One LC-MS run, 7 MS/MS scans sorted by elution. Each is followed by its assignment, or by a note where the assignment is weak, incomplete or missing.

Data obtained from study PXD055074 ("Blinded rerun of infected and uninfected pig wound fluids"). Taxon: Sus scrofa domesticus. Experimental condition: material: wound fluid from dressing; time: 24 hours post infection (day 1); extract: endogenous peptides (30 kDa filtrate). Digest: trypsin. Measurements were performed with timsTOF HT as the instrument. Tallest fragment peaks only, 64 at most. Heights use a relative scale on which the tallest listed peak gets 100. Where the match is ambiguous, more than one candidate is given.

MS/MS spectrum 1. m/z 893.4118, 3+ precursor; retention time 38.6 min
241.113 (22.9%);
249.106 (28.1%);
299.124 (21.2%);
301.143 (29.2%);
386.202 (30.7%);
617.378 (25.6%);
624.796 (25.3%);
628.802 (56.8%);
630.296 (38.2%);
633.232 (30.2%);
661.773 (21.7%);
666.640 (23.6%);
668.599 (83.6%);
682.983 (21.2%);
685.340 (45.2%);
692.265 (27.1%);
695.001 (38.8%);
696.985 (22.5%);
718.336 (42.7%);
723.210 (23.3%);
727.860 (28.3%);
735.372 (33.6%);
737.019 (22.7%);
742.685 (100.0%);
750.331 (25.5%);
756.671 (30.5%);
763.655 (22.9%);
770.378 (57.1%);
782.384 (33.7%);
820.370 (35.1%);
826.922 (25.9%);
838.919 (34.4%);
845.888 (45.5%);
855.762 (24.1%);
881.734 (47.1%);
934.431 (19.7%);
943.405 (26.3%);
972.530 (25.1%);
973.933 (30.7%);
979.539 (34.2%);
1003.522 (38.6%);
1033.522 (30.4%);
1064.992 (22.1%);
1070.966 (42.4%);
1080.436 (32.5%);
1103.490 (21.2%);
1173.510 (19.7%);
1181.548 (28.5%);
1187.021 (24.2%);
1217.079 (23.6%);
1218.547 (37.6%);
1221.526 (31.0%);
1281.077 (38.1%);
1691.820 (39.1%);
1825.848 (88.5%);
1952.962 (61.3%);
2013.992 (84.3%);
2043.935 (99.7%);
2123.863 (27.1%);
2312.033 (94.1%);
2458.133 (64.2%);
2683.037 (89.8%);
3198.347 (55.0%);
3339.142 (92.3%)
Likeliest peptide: SLERNLPSDNQDLGLDGQEDDFTV as its M+1 isotope
P(correct): 0.35
Close rivals: n/a
Identified fragments: 770.378 (b14 2+), 826.922 (b15 2+), 1952.962 (b18), 2312.033 (b21), 1221.526 (b22-NH3 2+)

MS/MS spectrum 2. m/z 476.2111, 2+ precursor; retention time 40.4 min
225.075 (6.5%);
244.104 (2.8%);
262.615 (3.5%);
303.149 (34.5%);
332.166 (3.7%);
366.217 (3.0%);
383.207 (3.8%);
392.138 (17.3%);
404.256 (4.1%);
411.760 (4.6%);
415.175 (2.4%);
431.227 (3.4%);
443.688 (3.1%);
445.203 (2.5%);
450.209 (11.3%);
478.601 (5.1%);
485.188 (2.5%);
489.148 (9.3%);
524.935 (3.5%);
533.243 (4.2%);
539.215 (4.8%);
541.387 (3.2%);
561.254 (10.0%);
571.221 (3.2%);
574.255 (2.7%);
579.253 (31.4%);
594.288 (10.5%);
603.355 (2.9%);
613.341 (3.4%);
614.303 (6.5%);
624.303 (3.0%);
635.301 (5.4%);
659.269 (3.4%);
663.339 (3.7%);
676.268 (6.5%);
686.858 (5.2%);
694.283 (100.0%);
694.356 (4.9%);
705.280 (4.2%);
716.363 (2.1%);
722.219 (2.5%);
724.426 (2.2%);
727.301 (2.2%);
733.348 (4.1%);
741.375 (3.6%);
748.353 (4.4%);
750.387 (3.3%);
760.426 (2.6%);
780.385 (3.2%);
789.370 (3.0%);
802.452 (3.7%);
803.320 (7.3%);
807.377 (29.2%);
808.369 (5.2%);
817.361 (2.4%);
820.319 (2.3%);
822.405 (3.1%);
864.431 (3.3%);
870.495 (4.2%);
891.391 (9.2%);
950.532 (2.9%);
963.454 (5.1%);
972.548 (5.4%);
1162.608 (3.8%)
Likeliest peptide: GSLDEFFH
P(correct): 0.99
Close rivals: n/a
Formula: C44H58N10O14; Error: -6.0 ppm
Identified fragments: 303.149 (y2), 450.209 (y3), 579.253 (y4), 694.283 (y5), 807.377 (y6), 561.254 (y4-H2O), 676.268 (y5-H2O), 789.370 (y6-H2O), 539.215 (internal DEFF)

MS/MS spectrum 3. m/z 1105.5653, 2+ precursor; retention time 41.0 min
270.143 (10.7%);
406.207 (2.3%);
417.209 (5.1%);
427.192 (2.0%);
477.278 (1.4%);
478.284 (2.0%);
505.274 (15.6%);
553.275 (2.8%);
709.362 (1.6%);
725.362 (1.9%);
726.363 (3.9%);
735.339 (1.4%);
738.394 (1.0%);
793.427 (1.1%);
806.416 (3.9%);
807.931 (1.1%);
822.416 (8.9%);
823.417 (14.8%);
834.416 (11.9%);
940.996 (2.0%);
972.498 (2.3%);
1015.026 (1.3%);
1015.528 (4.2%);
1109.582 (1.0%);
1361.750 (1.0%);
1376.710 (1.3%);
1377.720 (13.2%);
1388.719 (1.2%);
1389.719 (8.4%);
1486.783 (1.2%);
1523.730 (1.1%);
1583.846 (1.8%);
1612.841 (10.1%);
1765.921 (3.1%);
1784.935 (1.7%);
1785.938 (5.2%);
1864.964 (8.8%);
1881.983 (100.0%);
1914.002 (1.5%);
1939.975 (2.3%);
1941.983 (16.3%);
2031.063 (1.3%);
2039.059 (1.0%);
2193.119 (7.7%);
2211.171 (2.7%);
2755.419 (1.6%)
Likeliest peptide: HNLDLQIHSKSNATKNFDK
P(correct): 0.15
Close rivals: AGLSSSFISPSHAWLFFLSR 0.15
More than one sequence is compatible with the scan.
Identified fragments, taking the likeliest candidate: 823.417 (y7), 1376.710 (y12), 806.416 (y7-NH3), 1941.983 (y17-NH3), 1784.935 (b16-NH3)

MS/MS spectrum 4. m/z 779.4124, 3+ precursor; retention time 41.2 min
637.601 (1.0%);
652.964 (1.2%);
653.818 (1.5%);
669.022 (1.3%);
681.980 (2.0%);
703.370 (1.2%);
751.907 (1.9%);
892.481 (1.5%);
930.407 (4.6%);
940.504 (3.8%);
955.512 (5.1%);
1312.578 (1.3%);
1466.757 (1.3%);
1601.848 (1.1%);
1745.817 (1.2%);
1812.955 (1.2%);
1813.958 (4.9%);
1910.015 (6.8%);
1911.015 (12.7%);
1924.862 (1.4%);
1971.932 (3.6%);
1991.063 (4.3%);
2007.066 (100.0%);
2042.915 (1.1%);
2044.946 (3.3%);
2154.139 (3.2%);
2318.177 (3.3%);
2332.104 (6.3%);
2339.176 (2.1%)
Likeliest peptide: no peptide assigned

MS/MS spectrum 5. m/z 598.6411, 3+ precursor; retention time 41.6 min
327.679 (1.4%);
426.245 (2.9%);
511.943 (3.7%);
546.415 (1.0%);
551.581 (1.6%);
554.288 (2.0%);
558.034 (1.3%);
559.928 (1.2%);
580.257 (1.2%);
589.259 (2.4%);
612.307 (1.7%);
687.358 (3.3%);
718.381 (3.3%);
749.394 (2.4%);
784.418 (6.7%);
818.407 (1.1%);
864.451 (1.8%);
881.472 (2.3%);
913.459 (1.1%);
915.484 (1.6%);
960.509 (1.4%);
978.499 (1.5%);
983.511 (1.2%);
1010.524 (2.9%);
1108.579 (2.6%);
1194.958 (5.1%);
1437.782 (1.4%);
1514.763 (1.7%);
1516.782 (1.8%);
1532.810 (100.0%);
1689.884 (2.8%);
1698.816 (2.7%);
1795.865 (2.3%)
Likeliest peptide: NFPGPRFPPPNFPGPR
P(correct): 0.90
Close rivals: n/a
Formula: C86H120N24O19; Error: -8.2 ppm
Identified fragments: 426.245 (y4), 687.358 (y6), 784.418 (y7), 881.472 (y8), 978.499 (y9), 718.381 (y13 2+), 1532.810 (y14), 913.459 (b8), 1010.524 (b9), 554.288 (b10 2+), 864.451 (y8-NH3), 1108.579 (y10-NH3)

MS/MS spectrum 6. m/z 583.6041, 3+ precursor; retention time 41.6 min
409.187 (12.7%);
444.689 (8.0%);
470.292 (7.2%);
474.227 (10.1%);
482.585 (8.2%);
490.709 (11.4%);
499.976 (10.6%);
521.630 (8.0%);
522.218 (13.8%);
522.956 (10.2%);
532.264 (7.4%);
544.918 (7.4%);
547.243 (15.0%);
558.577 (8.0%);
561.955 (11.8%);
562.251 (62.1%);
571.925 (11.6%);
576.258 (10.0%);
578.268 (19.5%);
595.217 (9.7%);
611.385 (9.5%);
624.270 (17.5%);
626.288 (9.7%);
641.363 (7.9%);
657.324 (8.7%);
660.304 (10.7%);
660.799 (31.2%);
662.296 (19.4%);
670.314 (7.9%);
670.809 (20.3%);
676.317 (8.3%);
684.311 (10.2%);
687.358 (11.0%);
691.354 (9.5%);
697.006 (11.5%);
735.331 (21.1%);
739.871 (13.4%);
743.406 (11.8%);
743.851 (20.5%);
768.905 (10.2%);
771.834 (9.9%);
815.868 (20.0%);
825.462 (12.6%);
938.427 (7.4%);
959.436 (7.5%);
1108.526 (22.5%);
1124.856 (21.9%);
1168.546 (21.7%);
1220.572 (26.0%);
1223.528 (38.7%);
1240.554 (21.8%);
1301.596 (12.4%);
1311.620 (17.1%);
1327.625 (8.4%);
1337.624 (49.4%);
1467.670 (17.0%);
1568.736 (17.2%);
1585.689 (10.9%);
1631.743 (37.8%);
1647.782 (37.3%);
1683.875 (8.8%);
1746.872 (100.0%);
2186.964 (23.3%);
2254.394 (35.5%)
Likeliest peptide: none found

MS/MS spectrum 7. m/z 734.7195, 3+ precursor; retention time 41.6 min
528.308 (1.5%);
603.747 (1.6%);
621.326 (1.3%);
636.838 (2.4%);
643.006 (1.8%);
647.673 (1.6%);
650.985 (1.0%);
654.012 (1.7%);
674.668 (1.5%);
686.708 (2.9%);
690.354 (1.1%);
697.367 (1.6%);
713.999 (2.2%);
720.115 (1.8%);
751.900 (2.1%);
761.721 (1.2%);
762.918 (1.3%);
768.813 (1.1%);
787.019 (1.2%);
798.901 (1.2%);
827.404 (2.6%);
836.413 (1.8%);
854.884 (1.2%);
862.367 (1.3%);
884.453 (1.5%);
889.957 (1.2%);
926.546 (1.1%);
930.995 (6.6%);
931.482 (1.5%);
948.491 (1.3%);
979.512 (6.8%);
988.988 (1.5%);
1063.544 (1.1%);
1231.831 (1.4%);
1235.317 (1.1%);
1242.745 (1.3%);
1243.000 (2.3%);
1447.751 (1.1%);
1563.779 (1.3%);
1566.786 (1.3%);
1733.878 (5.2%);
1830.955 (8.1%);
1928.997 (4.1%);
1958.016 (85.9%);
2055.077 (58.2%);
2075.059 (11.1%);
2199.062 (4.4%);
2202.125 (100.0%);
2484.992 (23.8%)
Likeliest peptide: none found